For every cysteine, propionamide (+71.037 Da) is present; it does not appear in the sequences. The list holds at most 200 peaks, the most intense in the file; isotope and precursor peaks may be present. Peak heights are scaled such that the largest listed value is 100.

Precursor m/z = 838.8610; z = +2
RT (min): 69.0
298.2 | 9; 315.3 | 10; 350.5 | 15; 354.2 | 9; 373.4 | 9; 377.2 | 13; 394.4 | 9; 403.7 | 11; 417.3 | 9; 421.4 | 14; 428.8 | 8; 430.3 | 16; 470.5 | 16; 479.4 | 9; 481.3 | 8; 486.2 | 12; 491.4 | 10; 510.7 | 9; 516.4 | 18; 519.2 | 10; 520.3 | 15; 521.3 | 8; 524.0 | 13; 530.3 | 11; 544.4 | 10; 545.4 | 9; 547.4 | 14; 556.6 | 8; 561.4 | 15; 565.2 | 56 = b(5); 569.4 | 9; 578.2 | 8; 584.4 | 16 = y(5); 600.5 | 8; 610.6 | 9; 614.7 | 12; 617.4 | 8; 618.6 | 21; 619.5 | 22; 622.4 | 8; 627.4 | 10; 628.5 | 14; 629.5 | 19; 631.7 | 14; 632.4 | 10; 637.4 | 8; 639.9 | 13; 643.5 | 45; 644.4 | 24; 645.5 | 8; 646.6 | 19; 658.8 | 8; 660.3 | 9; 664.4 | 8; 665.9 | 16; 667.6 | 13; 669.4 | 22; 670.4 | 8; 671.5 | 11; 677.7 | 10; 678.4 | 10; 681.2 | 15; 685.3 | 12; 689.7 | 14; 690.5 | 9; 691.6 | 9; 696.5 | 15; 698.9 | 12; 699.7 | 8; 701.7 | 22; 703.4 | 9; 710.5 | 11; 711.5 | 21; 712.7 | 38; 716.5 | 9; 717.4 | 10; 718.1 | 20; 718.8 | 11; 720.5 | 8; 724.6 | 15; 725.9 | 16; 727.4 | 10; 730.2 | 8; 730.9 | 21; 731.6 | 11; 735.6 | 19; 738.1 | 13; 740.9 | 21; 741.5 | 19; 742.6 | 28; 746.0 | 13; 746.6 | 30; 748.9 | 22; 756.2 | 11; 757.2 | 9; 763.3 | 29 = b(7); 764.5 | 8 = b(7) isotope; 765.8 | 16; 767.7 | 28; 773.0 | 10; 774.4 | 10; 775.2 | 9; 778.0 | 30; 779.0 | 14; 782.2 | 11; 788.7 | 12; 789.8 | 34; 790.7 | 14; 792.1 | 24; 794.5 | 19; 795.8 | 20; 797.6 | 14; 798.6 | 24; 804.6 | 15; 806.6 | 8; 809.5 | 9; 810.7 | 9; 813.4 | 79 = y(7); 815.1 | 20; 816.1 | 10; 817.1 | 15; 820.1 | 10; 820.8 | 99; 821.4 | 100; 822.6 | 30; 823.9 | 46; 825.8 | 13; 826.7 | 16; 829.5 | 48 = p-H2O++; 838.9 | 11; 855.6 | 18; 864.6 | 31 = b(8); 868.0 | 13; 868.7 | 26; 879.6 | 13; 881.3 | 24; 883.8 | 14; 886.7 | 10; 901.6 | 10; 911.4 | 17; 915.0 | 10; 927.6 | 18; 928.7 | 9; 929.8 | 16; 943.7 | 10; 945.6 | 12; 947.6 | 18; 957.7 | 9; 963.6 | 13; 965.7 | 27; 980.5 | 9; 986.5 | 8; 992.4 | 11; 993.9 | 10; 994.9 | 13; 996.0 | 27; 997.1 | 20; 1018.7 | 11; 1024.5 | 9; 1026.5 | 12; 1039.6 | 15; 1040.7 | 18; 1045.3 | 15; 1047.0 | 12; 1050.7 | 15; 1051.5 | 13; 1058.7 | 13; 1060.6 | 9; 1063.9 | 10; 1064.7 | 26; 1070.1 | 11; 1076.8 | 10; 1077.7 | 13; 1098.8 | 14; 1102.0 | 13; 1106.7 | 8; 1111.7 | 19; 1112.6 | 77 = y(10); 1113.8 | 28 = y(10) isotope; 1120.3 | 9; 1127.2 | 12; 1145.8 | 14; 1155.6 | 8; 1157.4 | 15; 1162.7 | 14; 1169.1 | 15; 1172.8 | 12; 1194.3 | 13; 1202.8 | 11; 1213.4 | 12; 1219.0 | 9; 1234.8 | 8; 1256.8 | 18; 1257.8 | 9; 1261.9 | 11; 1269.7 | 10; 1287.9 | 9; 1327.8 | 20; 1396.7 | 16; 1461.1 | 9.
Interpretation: STM(ox)DNPTTTQYASLM
Probability correct: 98%
Other contenders: none close
Chemical formula: C68H109N17O28S2; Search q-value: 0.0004; Precursor neutral mass: 1675.707 Da; Cleavage: one end was not made by the enzyme; Residues whose order the peaks leave open: S1-N5, P6-T7, T9-Q10, Y11-M15

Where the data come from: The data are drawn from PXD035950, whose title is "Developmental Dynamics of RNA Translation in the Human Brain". The sample is from Homo sapiens. Conditions of this sample: material: neurons. The peptides come from proteins digested with trypsin. Note that the data were acquired on LTQ Orbitrap Velos with CID fragmentation. Low-resolution MS/MS; allow 0.5 m/z on fragment masses.